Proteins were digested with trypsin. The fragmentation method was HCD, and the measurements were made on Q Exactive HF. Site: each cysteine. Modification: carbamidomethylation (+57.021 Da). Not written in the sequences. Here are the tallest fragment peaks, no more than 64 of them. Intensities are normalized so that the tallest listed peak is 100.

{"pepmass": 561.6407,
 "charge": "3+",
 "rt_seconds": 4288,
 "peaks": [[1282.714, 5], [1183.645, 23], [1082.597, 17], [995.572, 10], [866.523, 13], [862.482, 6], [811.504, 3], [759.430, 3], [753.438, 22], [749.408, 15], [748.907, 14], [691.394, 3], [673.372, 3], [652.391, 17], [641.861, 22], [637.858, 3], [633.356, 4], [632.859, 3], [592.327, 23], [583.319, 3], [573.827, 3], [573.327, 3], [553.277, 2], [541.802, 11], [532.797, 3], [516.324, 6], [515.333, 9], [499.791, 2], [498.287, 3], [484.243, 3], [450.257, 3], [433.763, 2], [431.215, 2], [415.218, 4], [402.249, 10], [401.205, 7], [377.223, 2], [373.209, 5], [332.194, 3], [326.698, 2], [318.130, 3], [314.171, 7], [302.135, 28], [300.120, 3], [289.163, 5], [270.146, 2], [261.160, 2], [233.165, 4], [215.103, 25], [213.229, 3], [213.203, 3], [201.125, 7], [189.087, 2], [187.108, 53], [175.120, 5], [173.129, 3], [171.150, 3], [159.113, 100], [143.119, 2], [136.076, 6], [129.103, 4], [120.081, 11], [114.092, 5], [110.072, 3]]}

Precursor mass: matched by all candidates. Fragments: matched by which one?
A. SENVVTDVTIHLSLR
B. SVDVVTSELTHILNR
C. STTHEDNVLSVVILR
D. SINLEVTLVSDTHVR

B, sequence SVDVVTSELTHILNR. Compare the matched b and y ions: 1 for A, 23 for B, 2 for C and 2 for D.

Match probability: 0.99
Identified fragments:
- imm. H, 110.072
- a2, 159.113
- int VT-CO, 173.129
- y1, 175.120
- b2, 187.108
- int TS, 189.087
- int VT, 201.125
- int VD, 215.103
- y2, 289.163
- int TSE-H2O, 300.120
- b3, 302.135
- int VDV, 314.171
- int TSE, 318.130
- y5++, 326.698
- a4, 373.209
- y6++, 377.223
- b4, 401.205
- y3, 402.249
- int DVVT, 415.218
- int TSEL, 431.215
- y7++, 433.763
- y8++, 498.287
- y4, 515.333
- y9-H2O++, 532.797
- y9++, 541.802
- y10++, 592.327
- y11-H2O++, 632.859
- y11-H2O++ M+1, 633.356
- y11++, 641.861
- y5, 652.391
- y12++, 691.394
- y13++, 748.907
- y13++ M+1, 749.408
- y6, 753.438
- y7, 866.523
- y8, 995.572
- y9, 1082.597
- y10, 1183.645
- y11, 1282.714